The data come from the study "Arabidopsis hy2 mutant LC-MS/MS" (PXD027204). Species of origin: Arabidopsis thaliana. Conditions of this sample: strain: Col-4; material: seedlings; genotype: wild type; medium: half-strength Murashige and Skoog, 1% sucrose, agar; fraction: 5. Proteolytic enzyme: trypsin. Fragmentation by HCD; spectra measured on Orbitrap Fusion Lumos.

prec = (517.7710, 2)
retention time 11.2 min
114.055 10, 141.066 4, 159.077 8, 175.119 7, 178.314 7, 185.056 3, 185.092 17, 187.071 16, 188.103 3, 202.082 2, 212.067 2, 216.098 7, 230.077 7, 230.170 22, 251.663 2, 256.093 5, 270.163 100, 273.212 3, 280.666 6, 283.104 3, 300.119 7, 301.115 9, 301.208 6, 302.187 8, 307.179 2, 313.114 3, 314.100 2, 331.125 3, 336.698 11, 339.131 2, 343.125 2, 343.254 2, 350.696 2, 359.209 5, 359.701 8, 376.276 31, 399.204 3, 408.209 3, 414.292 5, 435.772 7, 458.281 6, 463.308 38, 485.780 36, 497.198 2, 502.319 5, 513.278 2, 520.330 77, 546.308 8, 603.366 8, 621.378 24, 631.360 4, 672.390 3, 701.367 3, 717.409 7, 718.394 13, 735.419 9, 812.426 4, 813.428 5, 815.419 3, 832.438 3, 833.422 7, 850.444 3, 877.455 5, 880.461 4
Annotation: 520.330 is y3; 463.308 is y2; 376.276 is y1; 621.378 is y4; 230.170 is tag ion; 185.092 is b2; 187.071 is internal AD; 718.394 is y5-NH3; 114.055 is b1; 735.419 is y5; 301.115 is internal ADN; 302.187 is y4-H2O²⁺; 603.366 is y4-H2O; 359.701 is y5-NH3²⁺; 159.077 is internal TG; 833.422 is y6-NH3; 300.119 is b3; 230.077 is internal DN; 216.098 is internal NT; 717.409 is y5-H2O; 502.319 is y3-H2O; 359.209 is y5-H2O²⁺; 141.066 is internal TG-H2O; 331.125 is internal DNT; 832.438 is y6-H2O; 313.114 is internal DNT-H2O; 188.103 is internal NT-CO; 850.444 is y6; 497.198 is b5-H2O; 202.082 is internal DN-CO
Likeliest peptide: (+42.01)-AADNTGSK(+229.16) (very high, 99%)
Molecular formula: C39[13C]4H72N11[15N]O17
Theoretical neutral mass: 1033.5243 Da
Cleavages seen: 7 of 7